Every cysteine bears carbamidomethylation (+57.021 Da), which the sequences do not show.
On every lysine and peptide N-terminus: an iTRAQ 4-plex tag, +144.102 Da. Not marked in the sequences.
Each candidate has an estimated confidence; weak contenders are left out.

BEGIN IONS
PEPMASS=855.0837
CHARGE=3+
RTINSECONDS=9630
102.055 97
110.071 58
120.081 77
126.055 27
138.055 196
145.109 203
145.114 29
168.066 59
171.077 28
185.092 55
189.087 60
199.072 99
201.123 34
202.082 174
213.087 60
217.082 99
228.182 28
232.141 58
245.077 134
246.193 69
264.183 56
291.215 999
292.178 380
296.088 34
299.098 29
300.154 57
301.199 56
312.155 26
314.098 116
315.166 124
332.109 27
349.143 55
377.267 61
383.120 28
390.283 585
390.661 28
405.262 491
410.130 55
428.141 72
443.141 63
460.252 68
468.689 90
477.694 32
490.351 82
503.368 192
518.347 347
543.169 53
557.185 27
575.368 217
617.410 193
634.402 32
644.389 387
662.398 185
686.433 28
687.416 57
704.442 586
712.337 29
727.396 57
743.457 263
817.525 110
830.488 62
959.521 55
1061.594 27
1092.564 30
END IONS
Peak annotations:
102.055: immonium E
120.081: immonium F
145.109: intact tag
189.087: SE-CO internal
199.072: SE-H2O internal
201.123: IS internal
202.082: SN internal
217.082: SE internal
245.077: ED internal
264.183: a1
291.215: y1
292.178: b1
314.098: SED-H2O internal
315.166: ISN internal
332.109: SED internal
377.267: a2
390.283: y2
405.262: b2
490.351: a3
503.368: y3
518.347: b3
575.368: b4
617.410: y4
634.402: a5
644.389: b5-H2O
662.398: b5
686.433: y5-H2O
687.416: y5-NH3
704.442: y5
743.457: b6-H2O
817.525: y6
830.488: b7-H2O
1061.594: y8
1092.564: b9
Leading candidate: FIIGSVSEDNS(ph)EDEISNLVK
Posterior probability: 0.55
Runners-up: FIIGSVS(ph)EDNSEDEISNLVK, 0.40
The peaks do not settle the modification site.
Species: Mus musculus
Observed mass: 2562.229 Da

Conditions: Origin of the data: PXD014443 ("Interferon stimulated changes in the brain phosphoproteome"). The sample analysed here came from Mus musculus. Sample conditions: material: primary astrocytes; extract: singly phosphorylated peptides; fraction: 2. Peptides were generated by digestion with trypsin. Which instrument? Q Exactive.